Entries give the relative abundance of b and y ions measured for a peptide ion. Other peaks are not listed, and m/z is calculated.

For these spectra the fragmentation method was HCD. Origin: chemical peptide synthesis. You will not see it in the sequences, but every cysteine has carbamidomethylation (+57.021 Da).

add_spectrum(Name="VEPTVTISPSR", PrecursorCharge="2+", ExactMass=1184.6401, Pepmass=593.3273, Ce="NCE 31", peaks=[(175.119, 35, "y1"), (229.118, 58, "b2"), (262.151, 4, "y2"), (280.164, 33, "y5++"), (326.171, 6, "b3"), (359.204, 20, "y3"), (427.219, 5, "b4"), (430.745, 1, "y8++"), (446.236, 38, "y4"), (479.272, 100, "y9++"), (526.287, 3, "b5"), (543.793, 2, "y10++"), (559.320, 23, "y5"), (627.335, 4, "b6"), (660.367, 93, "y6"), (759.436, 58, "y7"), (860.484, 37, "y8"), (957.536, 71, "y9")])

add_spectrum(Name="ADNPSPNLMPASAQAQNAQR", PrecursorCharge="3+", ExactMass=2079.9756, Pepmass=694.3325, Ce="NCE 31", peaks=[(175.119, 18, "y1"), (187.071, 3, "b2"), (301.114, 100, "b3"), (303.178, 4, "y2"), (374.215, 8, "y3"), (443.728, 1, "y8++"), (485.199, 3, "b5"), (488.258, 3, "y4"), (571.289, 21, "y11++"), (687.353, 11, "y6"), (696.295, 4, "b7"), (798.899, 1, "y15++"), (809.379, 5, "b8"), (815.412, 7, "y7"), (886.449, 3, "y8"), (890.942, 1, "y17++"), (940.419, 6, "b9"), (973.481, 2, "y9"), (1044.518, 1, "y10"), (1141.571, 6, "y11"), (1195.541, 1, "b12"), (1272.611, 1, "y12"), (1385.695, 1, "y13")])

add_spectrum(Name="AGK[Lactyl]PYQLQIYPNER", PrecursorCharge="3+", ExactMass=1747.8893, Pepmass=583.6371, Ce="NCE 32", peaks=[(129.066, 14, "b2"), (175.119, 49, "y1"), (213.621, 1, "b4++"), (258.132, 34, "y4++"), (295.153, 8, "b5++"), (329.182, 49, "b3"), (339.664, 15, "y5++"), (359.182, 15, "b6++"), (415.724, 19, "b7++"), (418.204, 17, "y3"), (426.235, 8, "b4"), (515.257, 100, "y4"), (536.295, 1, "b9++"), (589.298, 22, "b5"), (662.338, 6, "y10++"), (666.353, 1, "b11++"), (678.321, 93, "y5"), (717.357, 51, "b6"), (723.375, 6, "b12++"), (787.896, 2, "b13++"), (791.405, 74, "y6"), (830.441, 9, "b7"), (839.433, 4, "y13++"), (919.463, 41, "y7"), (958.499, 12, "b8"), (1032.547, 20, "y8"), (1071.583, 5, "b9"), (1160.606, 1, "y9"), (1323.669, 2, "y10")])

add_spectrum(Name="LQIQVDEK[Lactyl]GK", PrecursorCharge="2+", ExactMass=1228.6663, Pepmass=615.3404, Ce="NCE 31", peaks=[(147.113, 14, "y1"), (204.134, 5, "y2"), (242.150, 100, "b2"), (355.234, 7, "b3"), (404.250, 13, "y3"), (438.227, 2, "y7++"), (483.293, 2, "b4"), (494.769, 3, "y8++"), (533.293, 9, "y4"), (542.288, 1, "b9++"), (648.320, 22, "y5"), (697.388, 1, "b6"), (747.388, 21, "y6"), (875.447, 31, "y7"), (988.531, 50, "y8"), (1083.568, 1, "b9"), (1116.589, 2, "y9")])

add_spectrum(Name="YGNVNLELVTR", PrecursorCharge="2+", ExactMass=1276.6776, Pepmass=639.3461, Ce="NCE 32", peaks=[(175.119, 100, "y1"), (221.092, 29, "b2"), (276.167, 12, "y2"), (335.135, 40, "b3"), (434.203, 24, "b4"), (472.282, 1, "y8++"), (488.319, 21, "y4"), (548.246, 4, "b5"), (617.362, 50, "y5"), (661.330, 5, "b6"), (730.446, 25, "y6"), (790.373, 1, "b7"), (844.489, 63, "y7"), (943.557, 14, "y8"), (1057.600, 6, "y9"), (1103.573, 1, "b10"), (1114.621, 13, "y10")])

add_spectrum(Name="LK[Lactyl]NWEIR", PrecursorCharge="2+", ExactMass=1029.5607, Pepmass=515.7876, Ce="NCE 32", peaks=[(175.119, 18, "y1"), (288.203, 31, "y2"), (302.166, 1, "y4++"), (314.207, 26, "b2"), (359.188, 1, "y5++"), (372.190, 1, "b5++"), (417.246, 9, "y3"), (428.250, 8, "b3"), (459.246, 8, "y6++"), (603.325, 22, "y4"), (614.330, 1, "b4"), (717.368, 100, "y5"), (856.456, 1, "b6"), (917.484, 30, "y6")])

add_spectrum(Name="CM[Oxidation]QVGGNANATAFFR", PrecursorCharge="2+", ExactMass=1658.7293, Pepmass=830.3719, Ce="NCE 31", peaks=[(175.119, 69, "y1"), (322.187, 12, "y2"), (469.256, 18, "y3"), (534.765, 1, "y10++"), (540.293, 9, "y4"), (592.222, 19, "b5"), (641.341, 19, "y5"), (649.243, 2, "b6"), (712.378, 15, "y6"), (826.421, 17, "y7"), (897.458, 9, "y8"), (1011.501, 7, "y9"), (1068.522, 15, "y10"), (1120.451, 1, "b11"), (1125.544, 100, "y11"), (1224.612, 34, "y12"), (1352.671, 19, "y13")])

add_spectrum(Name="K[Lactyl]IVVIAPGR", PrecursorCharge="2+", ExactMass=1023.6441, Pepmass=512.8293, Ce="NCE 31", peaks=[(175.119, 6, "y1"), (232.140, 1, "y2"), (257.161, 1, "y5++"), (306.695, 1, "y6++"), (314.207, 4, "b2"), (329.193, 5, "y3"), (400.230, 6, "y4"), (413.276, 5, "b3"), (513.314, 100, "y5"), (612.383, 12, "y6"), (711.451, 16, "y7"), (824.535, 2, "y8")])

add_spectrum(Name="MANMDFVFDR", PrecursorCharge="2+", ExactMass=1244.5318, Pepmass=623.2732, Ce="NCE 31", peaks=[(175.119, 75, "y1"), (203.085, 58, "b2"), (290.146, 11, "y2"), (317.128, 76, "b3"), (342.179, 4, "y5++"), (437.214, 52, "y3"), (448.168, 5, "b4"), (465.213, 4, "y7++"), (536.283, 37, "y4"), (563.195, 4, "b5"), (683.351, 84, "y5"), (798.378, 100, "y6"), (929.419, 44, "y7"), (1043.462, 71, "y8"), (1114.499, 34, "y9")])

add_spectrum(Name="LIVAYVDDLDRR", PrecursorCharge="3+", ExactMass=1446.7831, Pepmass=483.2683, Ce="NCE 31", peaks=[(166.114, 2, "y2++"), (175.119, 24, "y1"), (223.627, 1, "y3++"), (227.175, 29, "b2"), (280.169, 7, "y4++"), (326.244, 2, "b3"), (331.220, 23, "y2"), (337.683, 7, "y5++"), (395.196, 3, "y6++"), (397.281, 1, "b4"), (444.730, 7, "y7++"), (526.262, 18, "y8++"), (559.331, 4, "y4"), (561.781, 34, "y9++"), (611.315, 100, "y10++"), (667.857, 7, "y11++"), (674.358, 3, "y5"), (774.440, 1, "b7"), (789.385, 2, "y6"), (888.453, 1, "y7"), (889.467, 1, "b8"), (1122.554, 1, "y9")])

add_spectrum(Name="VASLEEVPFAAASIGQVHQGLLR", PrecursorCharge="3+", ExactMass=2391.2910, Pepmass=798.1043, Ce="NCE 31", peaks=[(171.113, 23, "b2"), (175.119, 25, "y1"), (258.145, 27, "b3"), (288.203, 6, "y2"), (401.287, 1, "y3"), (458.309, 6, "y4"), (500.271, 12, "b5"), (504.291, 3, "y9++"), (586.367, 6, "y5"), (604.349, 5, "y11++"), (629.314, 17, "b6"), (675.386, 16, "y13++"), (710.905, 6, "y14++"), (723.426, 23, "y6"), (784.439, 16, "y15++"), (822.494, 6, "y7"), (832.965, 100, "y16++"), (882.499, 18, "y17++"), (950.553, 6, "y8"), (1007.574, 51, "y9"), (1120.659, 12, "y10"), (1207.691, 16, "y11"), (1278.728, 29, "y12"), (1349.765, 17, "y13"), (1420.802, 8, "y14"), (1664.923, 7, "y16")])

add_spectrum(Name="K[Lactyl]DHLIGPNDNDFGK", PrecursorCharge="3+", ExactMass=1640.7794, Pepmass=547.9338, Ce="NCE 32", peaks=[(147.113, 100, "y1"), (204.134, 35, "y2"), (283.650, 4, "b4++"), (316.150, 20, "b2"), (340.192, 26, "b5++"), (368.703, 13, "b6++"), (405.175, 4, "y7++"), (453.209, 52, "b3"), (453.701, 12, "y8++"), (466.230, 18, "y4"), (474.251, 8, "b8++"), (482.212, 8, "y9++"), (566.293, 65, "b4"), (580.273, 24, "y5"), (679.377, 32, "b5"), (695.299, 33, "y6"), (736.399, 43, "b6"), (748.344, 8, "b13++"), (809.342, 47, "y7"), (833.452, 2, "b7"), (906.395, 12, "y8"), (947.495, 2, "b8"), (963.417, 11, "y9")])